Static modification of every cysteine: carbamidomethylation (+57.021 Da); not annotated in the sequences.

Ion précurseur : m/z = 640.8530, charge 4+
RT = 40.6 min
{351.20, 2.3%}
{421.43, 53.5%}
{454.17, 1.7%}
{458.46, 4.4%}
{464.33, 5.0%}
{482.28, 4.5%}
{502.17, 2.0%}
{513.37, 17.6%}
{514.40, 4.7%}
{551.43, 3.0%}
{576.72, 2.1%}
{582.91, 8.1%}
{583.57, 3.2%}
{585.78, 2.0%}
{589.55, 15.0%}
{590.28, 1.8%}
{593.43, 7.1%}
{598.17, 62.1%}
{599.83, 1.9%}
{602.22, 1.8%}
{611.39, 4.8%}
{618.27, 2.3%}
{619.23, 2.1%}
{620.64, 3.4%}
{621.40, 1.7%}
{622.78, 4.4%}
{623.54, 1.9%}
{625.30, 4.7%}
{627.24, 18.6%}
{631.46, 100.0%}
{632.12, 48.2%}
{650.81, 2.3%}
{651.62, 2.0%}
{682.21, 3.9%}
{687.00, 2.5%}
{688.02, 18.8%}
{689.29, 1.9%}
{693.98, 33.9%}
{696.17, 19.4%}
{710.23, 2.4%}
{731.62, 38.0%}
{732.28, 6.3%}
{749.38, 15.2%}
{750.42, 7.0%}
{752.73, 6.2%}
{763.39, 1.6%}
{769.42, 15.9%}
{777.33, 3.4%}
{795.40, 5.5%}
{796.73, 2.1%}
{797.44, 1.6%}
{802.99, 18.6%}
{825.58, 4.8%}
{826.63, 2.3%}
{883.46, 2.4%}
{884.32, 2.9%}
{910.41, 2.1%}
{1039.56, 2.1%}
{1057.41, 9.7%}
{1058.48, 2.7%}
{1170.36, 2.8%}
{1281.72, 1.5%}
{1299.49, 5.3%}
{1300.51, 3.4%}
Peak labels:
  513.37 y4
  582.91 y10^2
  631.46 y11^2
  421.43 y11^3
  696.17 y12^2
  883.46 y15^2
  589.55 y15^3
  627.24 y16^3
  693.98 y18^3
  731.62 y19^3
  769.42 y20^3
  802.99 y21^3
  482.28 b5
  682.21 b7
  910.41 b9
  1057.41 b10
  585.78 b11^2
  1299.49 b12
  351.20 b4-18
  777.33 b8-18
  514.40 y4 M+1
  1058.48 b10 M+1
  1300.51 b12 M+1
Rank 1: GPTLLEALDM(+15.99)LEPPVRPSDKPLR (prob. 0.99)
PTMs: oxidation on M10; Calculated mass: 2559.3731 Da; Mass error: +3.8 ppm; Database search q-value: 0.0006; Neutral mass: 2559.383 Da; Order taken from the database: G1-P2, E6-A7, P14-D19, K20-R23

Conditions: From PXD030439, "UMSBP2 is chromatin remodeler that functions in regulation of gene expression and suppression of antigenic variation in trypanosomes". The sample is from Trypanosoma brucei. Experimental condition: material: cell lysate; treatment: affinity pull-down with TbUMSBP2 bait; extract: high-salt eluate, SDS-PAGE gel band, tryptic digest. The protease here was trypsin. Instrument: LTQ Orbitrap (fragmentation by CID). Fragment tolerance: 0.5 m/z.